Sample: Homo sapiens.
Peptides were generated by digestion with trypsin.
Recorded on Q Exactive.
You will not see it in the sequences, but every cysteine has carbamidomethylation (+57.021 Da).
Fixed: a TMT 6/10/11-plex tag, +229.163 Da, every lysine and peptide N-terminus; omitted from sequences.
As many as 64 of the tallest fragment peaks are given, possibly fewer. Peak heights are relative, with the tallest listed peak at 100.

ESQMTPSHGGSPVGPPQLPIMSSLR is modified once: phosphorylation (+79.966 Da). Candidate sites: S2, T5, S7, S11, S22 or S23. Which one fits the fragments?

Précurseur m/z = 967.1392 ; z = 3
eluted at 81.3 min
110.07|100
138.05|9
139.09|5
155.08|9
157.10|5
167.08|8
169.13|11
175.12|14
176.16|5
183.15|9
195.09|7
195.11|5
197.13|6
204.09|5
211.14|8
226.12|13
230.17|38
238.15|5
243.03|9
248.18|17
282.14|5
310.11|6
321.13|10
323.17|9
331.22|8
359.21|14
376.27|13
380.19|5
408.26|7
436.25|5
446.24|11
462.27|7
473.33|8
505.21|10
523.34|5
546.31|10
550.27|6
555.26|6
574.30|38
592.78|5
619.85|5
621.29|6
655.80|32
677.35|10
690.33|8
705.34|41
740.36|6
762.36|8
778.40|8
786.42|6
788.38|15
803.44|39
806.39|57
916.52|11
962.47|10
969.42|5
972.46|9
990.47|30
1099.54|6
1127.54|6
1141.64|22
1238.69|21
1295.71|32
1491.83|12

On the basis of b9^2+ at 592.78, b10^2+ at 621.29 and b8 at 1127.54, the site that fits is S11, not S7. b10^2+ at 621.29, b5 at 806.39 and b7 at 990.47 can be matched with the modification on S11, but not with it on T5. Fits S11, not S2: b3 at 574.30, b4 at 705.34 and b5 at 806.39. The modification is on S11: ESQMTPSHGGS(ph)PVGPPQLPIMSSLR.

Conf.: firm, 99%
What each peak is:
* 110.07 = imm H
* 155.08 = int. GP
* 157.10 = int. VG
* 169.13 = int. PV-CO
* 175.12 = y1
* 183.15 = int. LP-CO
* 195.09 = int. HG
* 195.11 = int. PP
* 197.13 = int. PV
* 211.14 = int. LP
* 226.12 = int. PQ
* 230.17 = intact tag
* 323.17 = int. PPQ
* 331.22 = a1
* 359.21 = b1
* 380.19 = int. GPPQ
* 436.25 = int. PPQL
* 446.24 = b2
* 462.27 = y4
* 546.31 = a3
* 555.26 = b8-H2O^2+
* 574.30 = b3
* 592.78 = b9^2+
* 619.85 = y11^2+
* 621.29 = b10^2+
* 655.80 = b11-H3PO4^2+
* 677.35 = a4
* 705.34 = b4
* 778.40 = a5
* 786.42 = y7-NH3
* 788.38 = b5-H2O
* 803.44 = y7
* 806.39 = b5
* 916.52 = y8
* 962.47 = a7
* 972.46 = b7-H2O
* 990.47 = b7
* 1099.54 = a8
* 1127.54 = b8
* 1141.64 = y10
* 1238.69 = y11
* 1295.71 = y12
* 1491.83 = y14